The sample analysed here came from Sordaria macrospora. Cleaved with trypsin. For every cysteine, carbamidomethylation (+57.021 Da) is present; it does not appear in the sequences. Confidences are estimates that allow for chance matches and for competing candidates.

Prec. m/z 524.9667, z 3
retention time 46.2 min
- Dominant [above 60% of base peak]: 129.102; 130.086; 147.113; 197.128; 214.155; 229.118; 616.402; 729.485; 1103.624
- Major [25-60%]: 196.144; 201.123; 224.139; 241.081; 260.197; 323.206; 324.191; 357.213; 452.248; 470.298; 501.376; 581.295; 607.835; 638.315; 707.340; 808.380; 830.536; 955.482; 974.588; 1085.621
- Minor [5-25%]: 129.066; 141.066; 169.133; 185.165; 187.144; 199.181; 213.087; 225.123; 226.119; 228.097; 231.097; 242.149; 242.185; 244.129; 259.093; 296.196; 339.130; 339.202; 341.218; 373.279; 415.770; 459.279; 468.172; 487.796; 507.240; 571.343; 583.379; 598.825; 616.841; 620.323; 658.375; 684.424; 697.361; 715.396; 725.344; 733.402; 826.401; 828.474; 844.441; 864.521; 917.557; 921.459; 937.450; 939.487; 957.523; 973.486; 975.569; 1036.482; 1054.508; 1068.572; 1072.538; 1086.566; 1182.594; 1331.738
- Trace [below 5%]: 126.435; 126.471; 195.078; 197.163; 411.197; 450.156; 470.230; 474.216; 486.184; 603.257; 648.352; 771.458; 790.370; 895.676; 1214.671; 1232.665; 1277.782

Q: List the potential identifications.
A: QLVEEGSTLDKIIK (0.99)

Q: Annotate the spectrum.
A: 129.10 (y1-H2O) | 130.09 (y1-NH3) | 147.11 (y1) | 187.14 (y3^2) | 201.12 (internal VE-CO) | 214.16 (a2) | 224.14 (b2-H2O) | 225.12 (b2-NH3) | 229.12 (internal VE) | 231.10 (internal EE-CO) | 241.08 (internal EE-H2O) | 242.15 (b2) | 242.19 (y2-H2O) | 244.13 (internal DK) | 259.09 (internal EE) | 260.20 (y2) | 323.21 (b3-H2O) | 324.19 (b3-NH3) | 341.22 (b3) | 357.21 (internal LDK) | 373.28 (y3) | 415.77 (y7^2) | 452.25 (b4-H2O) | 470.30 (internal LDKI) | 487.80 (y9^2) | 501.38 (y4) | 581.30 (b5-H2O) | 607.84 (y11-H2O^2) | 616.40 (y5) | 616.84 (y11^2) | 638.32 (b6-H2O) | 648.35 (b12-H2O^2) | 725.34 (b7-H2O) | 729.49 (y6) | 826.40 (b8-H2O) | 830.54 (y7) | 917.56 (y8) | 939.49 (b9-H2O) | 974.59 (y9) | 1054.51 (b10-H2O) | 1085.62 (y10-H2O) | 1103.62 (y10) | 1182.59 (b11-H2O) | 1214.67 (y11-H2O) | 1232.67 (y11) | 1331.74 (y12)